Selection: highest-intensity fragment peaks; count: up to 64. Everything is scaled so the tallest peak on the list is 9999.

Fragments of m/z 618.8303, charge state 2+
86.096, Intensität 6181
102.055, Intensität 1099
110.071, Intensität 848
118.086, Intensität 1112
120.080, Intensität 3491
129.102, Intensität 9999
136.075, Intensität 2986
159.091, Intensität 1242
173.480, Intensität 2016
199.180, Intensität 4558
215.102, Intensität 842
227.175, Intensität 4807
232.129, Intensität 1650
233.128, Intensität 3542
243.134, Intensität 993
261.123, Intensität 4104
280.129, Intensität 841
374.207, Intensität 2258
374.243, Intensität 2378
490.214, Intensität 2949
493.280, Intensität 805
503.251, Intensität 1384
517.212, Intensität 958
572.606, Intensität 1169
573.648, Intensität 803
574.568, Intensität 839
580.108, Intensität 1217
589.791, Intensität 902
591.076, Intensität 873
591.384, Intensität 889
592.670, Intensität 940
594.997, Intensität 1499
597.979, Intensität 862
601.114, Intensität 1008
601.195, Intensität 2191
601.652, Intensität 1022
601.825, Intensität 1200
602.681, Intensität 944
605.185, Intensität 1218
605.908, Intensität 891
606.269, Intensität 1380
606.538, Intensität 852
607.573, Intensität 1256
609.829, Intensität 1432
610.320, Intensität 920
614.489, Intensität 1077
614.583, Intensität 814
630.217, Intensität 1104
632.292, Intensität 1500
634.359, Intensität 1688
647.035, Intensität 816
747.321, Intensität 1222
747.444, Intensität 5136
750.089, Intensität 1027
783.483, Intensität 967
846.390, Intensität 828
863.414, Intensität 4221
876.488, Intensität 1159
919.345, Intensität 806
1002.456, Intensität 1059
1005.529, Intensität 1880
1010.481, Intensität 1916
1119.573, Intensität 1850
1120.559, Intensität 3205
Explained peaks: 118.086 y1 +V, 232.129 y2 +N, 490.214 y4 +EE, 863.414 y7 +PYI, 1010.481 y8 +F, 227.175 b2 +IL, 374.243 b3 +F, 634.359 b5 +PY, 747.444 b6 +I, 876.488 b7 +E, 1005.529 b8 +E, 1119.573 b9 +N, 215.102 y2-NH3, 846.390 y7-NH3, 199.180 a2, 609.829 precursor-H2O++, 610.320 precursor-NH3++, 233.128 int(PY-CO), 243.134 int(IE), 261.123 int(PY), 374.207 int(PYI), 503.251 int(PYIE), 632.292 int(PYIEE), 86.096 immonium L/I, 102.055 immonium E, 120.080 immonium F, 136.075 immonium Y
Best match: ILFPYIEENV (0.99)
Elemental formula: C60H89N11O17 | Monoisotopic mass: 1235.6438 Da | Precursor error: +1.8 ppm | Intensity explained: 57% | Protein: Enolase-phosphatase E1 (ENOPH1, Q9UHY7) | Residues: 30-39 | Protein's organism: Homo sapiens | Residues the ladder does not order: P4-Y5

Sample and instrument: Sample from Homo sapiens. Sample details: run type: fraction series; strain: SK-N-MC expressing HLA-A*02:01; material: cells; health: Ewing sarcoma; treatment: interferon gamma; dose: 100 IU/mL; time: 24 h; extract: HLA class I peptides (bb7.2 immunoprecipitation); fraction: 5. There was no protease digestion in this experiment. The measurements used Orbitrap Fusion as the mass spectrometer and HCD for fragmentation.